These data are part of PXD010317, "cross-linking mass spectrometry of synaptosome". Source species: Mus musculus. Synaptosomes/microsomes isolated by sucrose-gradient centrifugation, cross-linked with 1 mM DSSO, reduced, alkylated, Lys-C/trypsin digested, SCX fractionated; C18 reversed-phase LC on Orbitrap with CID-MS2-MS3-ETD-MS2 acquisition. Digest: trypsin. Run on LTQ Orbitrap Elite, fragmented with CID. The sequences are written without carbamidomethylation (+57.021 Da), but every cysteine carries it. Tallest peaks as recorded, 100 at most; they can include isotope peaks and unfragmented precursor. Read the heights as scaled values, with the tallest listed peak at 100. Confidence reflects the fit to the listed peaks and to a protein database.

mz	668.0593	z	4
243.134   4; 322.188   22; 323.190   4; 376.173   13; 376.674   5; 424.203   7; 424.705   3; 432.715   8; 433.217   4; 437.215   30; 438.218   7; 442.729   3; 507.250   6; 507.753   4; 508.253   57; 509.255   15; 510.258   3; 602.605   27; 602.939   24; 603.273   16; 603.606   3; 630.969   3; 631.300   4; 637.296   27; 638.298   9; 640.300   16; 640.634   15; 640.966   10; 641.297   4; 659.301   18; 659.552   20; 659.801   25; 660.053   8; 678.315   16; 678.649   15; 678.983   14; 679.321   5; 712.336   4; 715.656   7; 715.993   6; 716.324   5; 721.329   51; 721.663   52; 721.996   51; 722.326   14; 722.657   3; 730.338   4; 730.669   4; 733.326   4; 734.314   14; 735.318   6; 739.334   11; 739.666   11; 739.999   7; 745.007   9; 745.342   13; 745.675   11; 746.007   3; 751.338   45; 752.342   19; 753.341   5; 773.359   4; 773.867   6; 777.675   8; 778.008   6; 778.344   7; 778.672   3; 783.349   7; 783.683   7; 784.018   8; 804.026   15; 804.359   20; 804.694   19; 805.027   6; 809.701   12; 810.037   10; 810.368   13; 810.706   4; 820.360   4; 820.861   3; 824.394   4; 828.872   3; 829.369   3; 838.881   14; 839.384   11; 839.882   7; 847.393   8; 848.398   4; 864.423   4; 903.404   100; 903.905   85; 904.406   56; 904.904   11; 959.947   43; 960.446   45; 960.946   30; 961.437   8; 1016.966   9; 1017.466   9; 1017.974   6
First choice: LEELRDGAESSRDSMEINEADFR
Match confidence: high
PTMs: none
Calculated monoisotopic mass: 2668.2035 Da
Backbone bonds with an ion: 11 of 22
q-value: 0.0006
Protein match: Brefeldin A-inhibited guanine nucleotide-exchange protein 3 (Arfgef3, Q3UGY8)
Residues: 458-480
Observed mass: 2668.208 Da
Annotation: 243.134 is b2, 322.188 is y2, 323.190 is y2 isotope, 376.173 is y6^2+, 376.674 is y6^2+ isotope, 424.203 is y7-NH3^2+, 424.705 is y7-NH3^2+ isotope, 432.715 is y7^2+, 433.217 is y7^2+ isotope, 437.215 is y3, 438.218 is y3 isotope, 442.729 is b8^2+, 507.250 is b9^2+, 507.753 is b9^2+ isotope, 508.253 is y4, 509.255 is y4 isotope, 510.258 is y4 2nd isotope, 602.605 is b16^3+, 602.939 is b16^3+ isotope, 603.273 is b16^3+ 2nd isotope, 603.606 is b16^3+ 3rd isotope, 637.296 is y5, 638.298 is y5 isotope, 640.300 is b17^3+, 640.634 is b17^3+ isotope, 640.966 is b17^3+ 2nd isotope, 641.297 is b17^3+ 3rd isotope, 678.315 is b18^3+, 678.649 is b18^3+ isotope, 678.983 is b18^3+ 2nd isotope, 679.321 is b18^3+ 3rd isotope, 721.329 is b19^3+, 721.663 is b19^3+ isotope, 721.996 is b19^3+ 2nd isotope, 722.326 is b19^3+ 3rd isotope, 733.326 is y6-H2O, 734.314 is y6-NH3, 735.318 is y6-NH3 isotope, 745.007 is b20^3+, 745.342 is b20^3+ isotope, 745.675 is b20^3+ 2nd isotope, 746.007 is b20^3+ 3rd isotope, 751.338 is y6, 752.342 is y6 isotope, 753.341 is y6 2nd isotope, 773.359 is b14^2+, 773.867 is b14^2+ isotope, 783.349 is b21^3+, 783.683 is b21^3+ isotope, 784.018 is b21^3+ 2nd isotope, 809.701 is y21^3+, 810.037 is y21^3+ isotope, 810.368 is y21^3+ 2nd isotope, 810.706 is y21^3+ 3rd isotope, 820.360 is y14-NH3^2+, 820.861 is y14-NH3^2+ isotope, 828.872 is y14^2+, 829.369 is y14^2+ isotope, 838.881 is b15^2+, 839.384 is b15^2+ isotope, 839.882 is b15^2+ 2nd isotope, 847.393 is y7-NH3, 848.398 is y7-NH3 isotope, 864.423 is y7, 903.404 is b16^2+, 903.905 is b16^2+ isotope, 904.406 is b16^2+ 2nd isotope, 904.904 is b16^2+ 3rd isotope, 959.947 is b17^2+, 960.446 is b17^2+ isotope, 960.946 is b17^2+ 2nd isotope, 1016.966 is b18^2+, 1017.466 is b18^2+ isotope, 1017.974 is b18^2+ 2nd isotope